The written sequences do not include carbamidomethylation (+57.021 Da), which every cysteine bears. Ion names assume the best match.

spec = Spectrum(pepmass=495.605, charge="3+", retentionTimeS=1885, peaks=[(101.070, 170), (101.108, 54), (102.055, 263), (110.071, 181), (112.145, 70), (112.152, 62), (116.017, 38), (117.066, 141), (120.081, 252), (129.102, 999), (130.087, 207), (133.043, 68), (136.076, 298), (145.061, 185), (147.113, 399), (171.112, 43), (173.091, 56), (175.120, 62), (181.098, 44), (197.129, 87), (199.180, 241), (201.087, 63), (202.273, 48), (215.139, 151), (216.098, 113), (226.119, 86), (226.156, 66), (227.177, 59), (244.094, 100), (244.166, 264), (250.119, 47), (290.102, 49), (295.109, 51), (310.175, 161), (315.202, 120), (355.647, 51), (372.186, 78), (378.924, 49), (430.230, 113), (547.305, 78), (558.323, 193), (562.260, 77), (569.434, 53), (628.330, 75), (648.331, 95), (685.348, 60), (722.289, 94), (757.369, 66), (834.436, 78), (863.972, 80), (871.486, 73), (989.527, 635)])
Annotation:
y1 +K: 147.11
y2 +P: 244.17
y3 +A: 315.20
y4 +D: 430.23
y5 +K: 558.32
y8 +AEI: 871.49
b3 +KNE: 372.19
b6 +LEA: 685.35
y1-18: 129.10
y1-17: 130.09
y2-18: 226.16
b2-17: 226.12
a1: 101.11
imm(E): 102.06
Best candidate: KNELEAEIKDAPK - firm
PTMs: none | Calculated mass: 1483.7882 Da | Matched intensity: 41% | Bond coverage: 8 of 12 | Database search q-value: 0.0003 | From protein: C4-type zinc ribbon domain-containing protein (TPE_1782, S6A4A2) | Position in protein: 19-31 | Precursor neutral mass: 1483.793 Da

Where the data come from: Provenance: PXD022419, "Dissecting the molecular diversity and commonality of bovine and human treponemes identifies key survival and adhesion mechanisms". The sample: organism: Treponema pedis; material: cell pellet. Enzymatic digestion was performed using trypsin. Instrument for these spectra: Q Exactive.